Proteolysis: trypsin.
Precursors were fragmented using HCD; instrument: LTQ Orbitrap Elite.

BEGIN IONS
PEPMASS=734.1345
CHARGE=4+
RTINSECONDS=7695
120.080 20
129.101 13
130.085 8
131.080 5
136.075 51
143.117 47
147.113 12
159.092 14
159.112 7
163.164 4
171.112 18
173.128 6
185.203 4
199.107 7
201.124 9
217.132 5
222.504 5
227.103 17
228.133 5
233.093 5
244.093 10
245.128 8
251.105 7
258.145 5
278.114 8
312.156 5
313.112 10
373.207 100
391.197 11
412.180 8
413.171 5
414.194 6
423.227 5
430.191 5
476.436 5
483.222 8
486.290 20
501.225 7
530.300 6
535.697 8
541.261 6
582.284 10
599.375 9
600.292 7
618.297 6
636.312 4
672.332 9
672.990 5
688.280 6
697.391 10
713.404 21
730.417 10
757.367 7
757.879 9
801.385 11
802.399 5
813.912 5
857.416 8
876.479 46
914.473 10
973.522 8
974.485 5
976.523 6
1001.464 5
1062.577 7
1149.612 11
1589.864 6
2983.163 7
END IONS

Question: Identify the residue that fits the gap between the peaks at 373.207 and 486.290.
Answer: The spacing of 113.083 matches leucine or isoleucine (L/I), whose residue mass is 113.084.

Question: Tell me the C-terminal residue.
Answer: Lysine [K].

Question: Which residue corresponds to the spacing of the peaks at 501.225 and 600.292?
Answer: A residue mass of 99.068, that of valine (V), matches the observed gap of 99.067.

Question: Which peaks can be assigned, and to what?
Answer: [(129.101, "y1-H2O"), (130.085, "y1-NH3"), (136.075, "immonium Y"), (143.117, "a2"), (147.113, "y1"), (171.112, "b2"), (173.128, "internal LS-CO"), (199.107, "internal PE-CO"), (201.124, "internal LS"), (227.103, "internal PE"), (228.133, "internal NL"), (244.093, "internal DQ"), (258.145, "a3"), (278.114, "internal YN"), (373.207, "y3"), (391.197, "internal YNL"), (414.194, "b4"), (430.191, "internal VDQS"), (483.222, "b5-H2O"), (486.290, "y4"), (501.225, "b5"), (582.284, "b6-H2O"), (599.375, "y5"), (600.292, "b6"), (713.404, "y6"), (757.367, "b14^2"), (802.399, "y15-NH3^2"), (813.912, "b15^2"), (876.479, "y7"), (973.522, "b9"), (1062.577, "y9"), (1149.612, "y10")]

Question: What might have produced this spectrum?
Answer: AVDQSVLLM(+15.99)KPDAELSASSVYNLLPEK (99%)

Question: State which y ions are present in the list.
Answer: y1, y3, y4, y5, y6, y7, y9 and y10.

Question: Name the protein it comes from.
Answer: Alpha-2-macroglobulin (A2M, P01023), residues 599 to 625.

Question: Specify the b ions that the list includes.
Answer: b2, b4, b5, b6, b9, b14 and b15.

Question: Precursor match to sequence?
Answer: With a calculated m/z of 734.1349, the error comes to -0.5 ppm.